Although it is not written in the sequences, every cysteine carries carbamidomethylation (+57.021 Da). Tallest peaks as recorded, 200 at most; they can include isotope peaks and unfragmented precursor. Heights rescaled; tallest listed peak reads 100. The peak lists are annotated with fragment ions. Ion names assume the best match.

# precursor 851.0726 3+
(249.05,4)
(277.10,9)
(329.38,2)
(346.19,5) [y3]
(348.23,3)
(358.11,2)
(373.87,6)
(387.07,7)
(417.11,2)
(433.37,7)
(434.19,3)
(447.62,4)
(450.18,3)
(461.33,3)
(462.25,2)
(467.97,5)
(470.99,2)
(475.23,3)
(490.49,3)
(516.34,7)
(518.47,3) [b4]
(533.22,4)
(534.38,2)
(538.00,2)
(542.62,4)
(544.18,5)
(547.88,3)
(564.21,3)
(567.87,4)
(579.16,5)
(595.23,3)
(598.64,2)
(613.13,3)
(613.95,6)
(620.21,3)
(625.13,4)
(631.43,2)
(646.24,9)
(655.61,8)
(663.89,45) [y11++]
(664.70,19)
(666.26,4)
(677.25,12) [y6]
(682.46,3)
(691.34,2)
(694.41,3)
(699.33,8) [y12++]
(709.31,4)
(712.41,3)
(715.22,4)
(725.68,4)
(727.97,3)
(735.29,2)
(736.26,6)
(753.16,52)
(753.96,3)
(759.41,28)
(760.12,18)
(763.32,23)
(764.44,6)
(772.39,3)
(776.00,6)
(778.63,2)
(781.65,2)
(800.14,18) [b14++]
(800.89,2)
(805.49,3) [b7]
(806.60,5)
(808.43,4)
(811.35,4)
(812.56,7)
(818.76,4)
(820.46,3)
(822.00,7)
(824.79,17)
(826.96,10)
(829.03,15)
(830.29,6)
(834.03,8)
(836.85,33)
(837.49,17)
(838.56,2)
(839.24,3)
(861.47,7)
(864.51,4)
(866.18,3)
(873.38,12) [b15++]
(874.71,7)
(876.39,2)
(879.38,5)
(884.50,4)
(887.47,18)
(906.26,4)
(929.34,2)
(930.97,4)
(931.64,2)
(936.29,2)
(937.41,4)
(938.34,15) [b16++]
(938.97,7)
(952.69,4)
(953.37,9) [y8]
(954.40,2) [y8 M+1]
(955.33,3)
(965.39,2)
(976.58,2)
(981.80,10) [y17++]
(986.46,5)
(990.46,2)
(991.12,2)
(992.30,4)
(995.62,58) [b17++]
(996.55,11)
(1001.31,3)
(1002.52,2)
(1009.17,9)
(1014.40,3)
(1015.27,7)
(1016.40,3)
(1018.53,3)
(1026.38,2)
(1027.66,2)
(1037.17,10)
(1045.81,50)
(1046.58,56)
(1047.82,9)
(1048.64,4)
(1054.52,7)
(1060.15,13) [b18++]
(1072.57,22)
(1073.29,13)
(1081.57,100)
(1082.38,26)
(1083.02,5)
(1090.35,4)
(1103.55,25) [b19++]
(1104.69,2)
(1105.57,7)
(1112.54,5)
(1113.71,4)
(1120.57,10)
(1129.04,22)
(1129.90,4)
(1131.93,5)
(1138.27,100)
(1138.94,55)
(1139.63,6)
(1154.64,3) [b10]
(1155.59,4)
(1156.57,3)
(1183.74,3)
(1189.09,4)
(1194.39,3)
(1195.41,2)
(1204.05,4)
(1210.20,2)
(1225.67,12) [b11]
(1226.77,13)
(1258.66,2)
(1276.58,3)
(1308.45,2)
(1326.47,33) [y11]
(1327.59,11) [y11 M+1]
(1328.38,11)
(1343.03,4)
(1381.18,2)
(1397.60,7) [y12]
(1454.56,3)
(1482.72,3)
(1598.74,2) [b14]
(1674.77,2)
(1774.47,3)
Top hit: KYIIATDTTFAPFEFEDESGNR (confident, 99%)
Chemical formula: C115H167N27O39
Precursor error: +1.8 ppm
Intensity explained: 20%
Protein match: Glutamine ABC transporter substrate-binding protein (B2M23_07330, A0AAC9QTI4)

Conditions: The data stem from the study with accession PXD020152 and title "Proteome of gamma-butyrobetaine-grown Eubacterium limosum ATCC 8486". In terms of species, the sample is from Eubacterium limosum. The peptides result from digestion with trypsin. Recorded on Orbitrap Fusion. Fragment m/z values are accurate only to about 0.5.